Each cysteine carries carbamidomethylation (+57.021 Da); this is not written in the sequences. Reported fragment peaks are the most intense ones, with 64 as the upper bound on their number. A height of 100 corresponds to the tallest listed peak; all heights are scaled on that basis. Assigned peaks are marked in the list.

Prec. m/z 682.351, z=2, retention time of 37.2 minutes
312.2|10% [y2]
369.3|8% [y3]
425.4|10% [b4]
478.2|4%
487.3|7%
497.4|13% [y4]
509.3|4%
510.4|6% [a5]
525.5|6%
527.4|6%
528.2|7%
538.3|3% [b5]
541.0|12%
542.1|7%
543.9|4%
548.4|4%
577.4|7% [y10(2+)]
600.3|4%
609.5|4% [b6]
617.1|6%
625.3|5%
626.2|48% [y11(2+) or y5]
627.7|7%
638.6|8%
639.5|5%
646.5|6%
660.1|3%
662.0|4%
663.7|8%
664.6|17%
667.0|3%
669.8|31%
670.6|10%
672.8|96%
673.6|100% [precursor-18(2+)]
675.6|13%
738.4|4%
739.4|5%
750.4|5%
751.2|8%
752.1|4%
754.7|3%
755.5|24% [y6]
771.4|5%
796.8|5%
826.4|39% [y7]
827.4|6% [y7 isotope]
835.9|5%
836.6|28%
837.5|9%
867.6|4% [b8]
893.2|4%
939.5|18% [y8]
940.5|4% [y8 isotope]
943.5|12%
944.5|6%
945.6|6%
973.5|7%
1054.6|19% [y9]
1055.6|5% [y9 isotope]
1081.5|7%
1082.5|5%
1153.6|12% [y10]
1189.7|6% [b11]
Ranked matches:
1) LPVDLAEEQGHR (99%)
Modifications: none; Calculated monoisotopic mass: 1362.6892 Da; Cleavages seen: 9 of 11; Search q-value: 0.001

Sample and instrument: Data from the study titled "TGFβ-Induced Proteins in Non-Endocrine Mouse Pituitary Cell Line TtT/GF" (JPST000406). Organism: Mus musculus. Recorded for this sample: strain: TtT/GF; material: cultured cells; silac mix: vehicle (light) and TGFβ (heavy); fraction: fraction 5. Digestion: trypsin. Instrument for these spectra: LTQ Orbitrap. The fragment scans are low resolution (about ±0.5 m/z).